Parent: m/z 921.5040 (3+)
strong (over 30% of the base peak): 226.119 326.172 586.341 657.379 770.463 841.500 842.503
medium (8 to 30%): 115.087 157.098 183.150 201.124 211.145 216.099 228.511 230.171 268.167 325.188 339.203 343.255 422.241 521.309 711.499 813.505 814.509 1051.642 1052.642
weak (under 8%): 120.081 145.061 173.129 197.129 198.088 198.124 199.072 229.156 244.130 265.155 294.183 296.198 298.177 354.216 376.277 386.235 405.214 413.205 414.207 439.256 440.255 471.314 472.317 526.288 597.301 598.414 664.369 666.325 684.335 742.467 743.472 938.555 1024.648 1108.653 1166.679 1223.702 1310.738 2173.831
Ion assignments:
343.255: b1
471.314: b2
586.341: b3
657.379: b4
770.463: b5
841.500: b6
938.555: b7
1051.642: b8
1108.653: b9
145.061: y2-H2O
244.130: y3-H2O
742.467: a5
813.505: a6
268.167: internal PLG
298.177: internal SPI
325.188: internal PLGG
326.172: internal PID
339.203: internal LPQ
413.205: internal SPID
439.256: internal PIDL
664.369: internal PIDLPQ
230.171: intact tag
814.509: a6 isotope
842.503: b6 isotope
1052.642: b8 isotope
Ranking: {"(tmt)-LQDALAPLGGGSQSPIDLPQITVVGS": 0.90}
PTMs: a TMT 6/10/11-plex tag on the N-terminus
Chemical formula: C119[13C]4H205N30[15N]O40
Calculated monoisotopic mass: 2761.5065 Da
Error: -5.9 ppm
Share of listed intensity explained: 59%
Bonds covered: 9 of 25
Species: Saccharomyces cerevisiae

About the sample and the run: Species sampled: Saccharomyces cerevisiae. The enzyme used for digestion was trypsin. Source instrument: Q Exactive.